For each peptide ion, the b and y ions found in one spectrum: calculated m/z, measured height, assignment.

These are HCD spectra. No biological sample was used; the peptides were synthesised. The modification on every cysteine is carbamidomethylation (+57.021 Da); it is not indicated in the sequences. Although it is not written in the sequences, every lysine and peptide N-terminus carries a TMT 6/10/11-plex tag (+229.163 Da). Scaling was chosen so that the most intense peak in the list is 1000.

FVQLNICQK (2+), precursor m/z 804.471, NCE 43
* 376.276; 290 [y1]
* 377.239; 1000 [b1]
* 476.307; 420 [b2]
* 504.334; 130 [y2]
* 604.366; 420 [b3]
* 664.365; 200 [y3]
* 717.450; 130 [b4]
* 777.449; 70 [y4]
* 831.493; 200 [b5]
* 891.492; 70 [y5]
* 944.577; 30 [b6]
* 1004.576; 40 [y6]
* 1132.635; 20 [y7]
* 1231.703; 10 [y8]

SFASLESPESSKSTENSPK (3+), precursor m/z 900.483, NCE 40
* 317.202; 540 [b1]
* 376.276; 670 [y1]
* 464.271; 450 [b2]
* 473.328; 1000 [y2]
* 535.308; 520 [b3]
* 560.361; 250 [y3]
* 622.340; 680 [b4]
* 674.403; 200 [y4]
* 674.895; 60 [y8^2]
* 718.411; 130 [y9^2]
* 735.424; 270 [b5]
* 761.927; 80 [y10^2]
* 803.446; 180 [y5]
* 854.962; 90 [b12^2]
* 864.466; 600 [b6]
* 874.975; 210 [y12^2]
* 904.494; 150 [y6]
* 918.491; 180 [y13^2]
* 951.498; 380 [b7]
* 991.526; 260 [y7]
* 1013.523; 70 [b15^2]
* 1070.544; 100 [b16^2]
* 1083.071; 100 [y16^2]
* 1162.587; 90 [b18^2]
* 1177.594; 140 [b9]

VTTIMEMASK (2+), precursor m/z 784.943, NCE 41
* 329.239; 940 [b1]
* 376.276; 470 [y1]
* 430.286; 670 [b2]
* 463.308; 510 [y2]
* 531.334; 1000 [b3]
* 534.345; 390 [y3]
* 644.418; 550 [b4]
* 665.385; 330 [y4]
* 775.459; 370 [b5]
* 794.428; 180 [y5]
* 904.501; 490 [b6]
* 925.468; 240 [y6]
* 1035.542; 110 [b7]
* 1038.552; 80 [y7]
* 1106.579; 50 [b8]
* 1139.600; 40 [y8]
* 1240.648; 60 [y9]

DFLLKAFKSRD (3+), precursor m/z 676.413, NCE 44
* 290.146; 50 [y2]
* 345.197; 1000 [b1]
* 377.178; 100 [y3]
* 492.266; 460 [b2]
* 538.349; 120 [b5^2]
* 573.868; 40 [b6^2]
* 605.350; 450 [b3]
* 647.402; 50 [b7^2]
* 655.403; 30 [y7^2]
* 711.945; 40 [y8^2]
* 718.434; 220 [b4]
* 734.436; 60 [y4]
* 842.022; 90 [y10^2]
* 869.547; 70 [b9^2]
* 881.504; 50 [y5]
* 952.541; 110 [y6]

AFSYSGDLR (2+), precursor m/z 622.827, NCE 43
* 175.119; 410 [y1]
* 288.203; 1000 [y2]
* 301.207; 220 [b1]
* 448.276; 120 [b2]
* 535.308; 150 [b3]
* 698.371; 60 [b4]
* 785.403; 20 [b5]
* 842.425; 30 [b6]
* 944.447; 30 [y8]
* 957.452; 150 [b7]

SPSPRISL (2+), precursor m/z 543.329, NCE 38
* 132.102; 98 [y1]
* 219.134; 373 [y2]
* 317.202; 843 [b1]
* 332.218; 20 [y3]
* 377.724; 941 [b5^2]
* 385.232; 20 [y7^2]
* 434.266; 98 [b6^2]
* 477.782; 353 [b7^2]
* 501.287; 1000 [b3]
* 585.372; 157 [y5]
* 672.404; 39 [y6]
* 769.457; 882 [y7]